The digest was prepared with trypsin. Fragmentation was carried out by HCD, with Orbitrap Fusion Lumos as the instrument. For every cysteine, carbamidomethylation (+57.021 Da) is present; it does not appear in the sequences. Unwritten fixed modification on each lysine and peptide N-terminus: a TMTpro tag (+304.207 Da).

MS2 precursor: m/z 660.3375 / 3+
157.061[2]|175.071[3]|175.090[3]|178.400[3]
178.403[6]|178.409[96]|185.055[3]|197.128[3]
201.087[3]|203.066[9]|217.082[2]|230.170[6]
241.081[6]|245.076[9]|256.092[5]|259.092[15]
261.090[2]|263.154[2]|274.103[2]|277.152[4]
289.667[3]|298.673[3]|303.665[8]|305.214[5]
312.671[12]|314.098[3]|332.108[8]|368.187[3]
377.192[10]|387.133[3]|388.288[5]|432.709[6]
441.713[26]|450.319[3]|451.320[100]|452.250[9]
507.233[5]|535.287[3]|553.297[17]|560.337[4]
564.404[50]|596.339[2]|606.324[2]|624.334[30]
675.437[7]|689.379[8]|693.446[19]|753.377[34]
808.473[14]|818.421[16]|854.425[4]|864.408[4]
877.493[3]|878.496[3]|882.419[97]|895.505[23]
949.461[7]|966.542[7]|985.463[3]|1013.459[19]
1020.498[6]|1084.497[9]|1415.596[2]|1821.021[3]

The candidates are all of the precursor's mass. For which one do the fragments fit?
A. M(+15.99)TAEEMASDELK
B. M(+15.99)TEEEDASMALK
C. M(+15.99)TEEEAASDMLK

M(+15.99)TAEEMASDELK, labeled A. Count of matched b and y ions: 14 for A, 5 for B and 5 for C.

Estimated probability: 99%
Interpreted peaks: [(451.320, "y1 +K"), (564.404, "y2 +L"), (693.446, "y3 +E"), (808.473, "y4 +D"), (895.505, "y5 +S"), (966.542, "y6 +A"), (452.250, "b1 +M(+15.99)"), (553.297, "b2 +T"), (624.334, "b3 +A"), (753.377, "b4 +E"), (882.419, "b5 +E"), (1013.459, "b6 +M"), (1084.497, "b7 +A"), (1415.596, "b10 +SDE"), (675.437, "y3-H2O"), (877.493, "y5-H2O"), (535.287, "b2-H2O"), (560.337, "b3-CH4SO"), (606.324, "b3-H2O"), (689.379, "b4-CH4SO"), (818.421, "b5-CH4SO"), (864.408, "b5-H2O"), (949.461, "b6-CH4SO"), (1020.498, "b7-CH4SO"), (596.339, "a3"), (854.425, "a5"), (985.463, "a6"), (175.071, "SD-CO internal"), (185.055, "SD-H2O internal"), (201.087, "AE internal"), (203.066, "SD internal"), (217.082, "DE-CO internal"), (241.081, "EE-H2O internal"), (245.076, "DE internal"), (256.092, "ASD-H2O internal"), (259.092, "EE internal"), (261.090, "EM internal"), (274.103, "ASD internal"), (314.098, "SDE-H2O internal"), (332.108, "SDE internal"), (305.214, "tag ion"), (878.496, "y5-H2O iso1")]